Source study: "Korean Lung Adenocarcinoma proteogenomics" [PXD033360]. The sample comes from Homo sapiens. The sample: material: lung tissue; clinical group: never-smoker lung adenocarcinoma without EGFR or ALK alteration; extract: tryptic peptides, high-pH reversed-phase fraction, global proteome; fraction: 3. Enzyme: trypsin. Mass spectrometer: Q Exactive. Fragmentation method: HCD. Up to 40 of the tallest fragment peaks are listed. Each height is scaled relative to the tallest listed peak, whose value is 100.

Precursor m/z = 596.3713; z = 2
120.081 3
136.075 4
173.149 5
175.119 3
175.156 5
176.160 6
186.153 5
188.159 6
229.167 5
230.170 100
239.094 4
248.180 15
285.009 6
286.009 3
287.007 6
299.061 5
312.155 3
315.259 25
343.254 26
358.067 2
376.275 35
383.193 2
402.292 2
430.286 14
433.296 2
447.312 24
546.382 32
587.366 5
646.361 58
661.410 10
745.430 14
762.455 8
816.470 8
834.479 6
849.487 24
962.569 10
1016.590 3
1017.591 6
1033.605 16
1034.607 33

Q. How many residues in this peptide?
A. It has 7 residues.

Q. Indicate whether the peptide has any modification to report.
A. Yes, the following: a TMT 6/10/11-plex tag on the N-terminus and a TMT 6/10/11-plex tag on K7.

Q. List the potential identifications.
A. [TMT6plex]-LSTDVAK[TMT6plex], almost certain

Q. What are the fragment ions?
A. whole tag (230.170), b4 (646.361), y1 (376.275), y3 (546.382), b1 (343.254), a1 (315.259), y2 (447.312), y6 (849.487), b2 (430.286), b5 (745.430), y4 (661.410), b6 (816.470), y5 (762.455), p-18^2 (587.366), a2 (402.292)

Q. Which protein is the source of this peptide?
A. Dystonin (DST, Q03001), residues 5706 to 5712.

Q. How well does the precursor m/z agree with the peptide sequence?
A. Using the theoretical m/z of 596.3711, one obtains an error of +0.3 ppm.

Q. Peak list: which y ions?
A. y1, y2, y3, y4, y5 and y6.

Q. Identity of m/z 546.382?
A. The signal at m/z 546.382 corresponds to y3, namely the last 3 residues (VAK), charge 1+.